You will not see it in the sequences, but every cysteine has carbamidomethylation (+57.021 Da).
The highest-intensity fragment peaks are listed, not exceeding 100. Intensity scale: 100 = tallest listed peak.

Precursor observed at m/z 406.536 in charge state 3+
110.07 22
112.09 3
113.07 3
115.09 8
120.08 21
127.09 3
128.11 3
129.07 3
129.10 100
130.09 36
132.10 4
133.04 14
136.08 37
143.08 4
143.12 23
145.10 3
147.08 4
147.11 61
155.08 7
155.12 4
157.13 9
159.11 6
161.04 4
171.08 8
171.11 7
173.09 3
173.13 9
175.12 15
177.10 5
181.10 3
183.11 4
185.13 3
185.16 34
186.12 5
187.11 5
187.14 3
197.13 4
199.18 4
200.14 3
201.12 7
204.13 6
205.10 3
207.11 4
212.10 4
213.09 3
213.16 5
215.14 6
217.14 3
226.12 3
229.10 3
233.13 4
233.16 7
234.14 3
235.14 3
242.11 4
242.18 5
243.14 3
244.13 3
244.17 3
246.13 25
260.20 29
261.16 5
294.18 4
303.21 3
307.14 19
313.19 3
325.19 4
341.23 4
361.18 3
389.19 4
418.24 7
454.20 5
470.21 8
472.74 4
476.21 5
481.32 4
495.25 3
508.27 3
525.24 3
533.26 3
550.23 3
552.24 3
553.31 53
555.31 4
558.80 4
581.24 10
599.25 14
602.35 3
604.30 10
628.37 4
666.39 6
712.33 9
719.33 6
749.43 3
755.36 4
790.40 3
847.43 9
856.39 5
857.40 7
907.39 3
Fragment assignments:
y1 +K: 147.11
y2 +R: 303.21
y3 +D: 418.24
y4 +D: 533.26
y5 +A: 604.30
y7 +SV: 790.40
y8 +G: 847.43
y9^2 +P: 472.74
y1-H2O: 129.10
y1-NH3: 130.09
a1: 133.04
a2: 246.13
immonium R-NH3: 112.09
Leading candidate: CIPGSVADDRK
P(correct): 99%
Alternatives: none
Calculated mass: 1216.5870 Da
Explained intensity: 31%
Cleavages seen: 8 of 10

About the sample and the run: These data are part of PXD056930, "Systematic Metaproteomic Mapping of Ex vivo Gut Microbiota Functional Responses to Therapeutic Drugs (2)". Conditions of this sample: organism: human gut metagenome; material: feces (ex vivo cultured gut microbiota). Digestion enzyme: trypsin. Instrument and fragmentation method: Orbitrap Exploris 480, HCD.